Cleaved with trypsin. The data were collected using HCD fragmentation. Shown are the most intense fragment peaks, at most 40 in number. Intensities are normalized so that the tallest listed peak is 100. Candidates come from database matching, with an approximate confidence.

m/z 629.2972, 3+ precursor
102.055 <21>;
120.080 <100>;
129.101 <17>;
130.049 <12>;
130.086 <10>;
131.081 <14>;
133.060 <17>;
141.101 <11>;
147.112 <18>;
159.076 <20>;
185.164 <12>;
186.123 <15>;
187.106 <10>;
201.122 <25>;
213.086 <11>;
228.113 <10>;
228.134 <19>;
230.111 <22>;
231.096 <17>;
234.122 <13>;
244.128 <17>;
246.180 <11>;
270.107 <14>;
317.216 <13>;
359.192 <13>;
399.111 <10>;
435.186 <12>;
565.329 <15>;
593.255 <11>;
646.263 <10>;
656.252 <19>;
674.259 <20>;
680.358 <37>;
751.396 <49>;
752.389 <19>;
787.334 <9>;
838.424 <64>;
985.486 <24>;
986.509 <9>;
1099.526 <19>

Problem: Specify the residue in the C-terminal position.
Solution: K, that is, lysine.

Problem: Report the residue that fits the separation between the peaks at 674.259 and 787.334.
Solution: It works out to 113.075, which fits leucine or isoleucine (L/I) (residue mass 113.084).

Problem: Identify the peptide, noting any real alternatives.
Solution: ASEDDGVINFSADTFAVK
Estimated probability: 0.99

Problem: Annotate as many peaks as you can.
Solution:
120.080,imm F
838.424,y8+
751.396,y7+
680.358,y6+
985.486,y9+
102.055,imm E
674.259,b7+
159.076,b2+
656.252,b7-H2O+
1099.526,y10+
228.134,IN internal
147.112,y1+
129.101,y1-H2O+
565.329,y5+
270.107,b3-H2O+
131.081,a2+
317.216,y3+
435.186,ADTF internal
246.180,y2+
130.086,y1-NH3+
646.263,a7+
787.334,b8+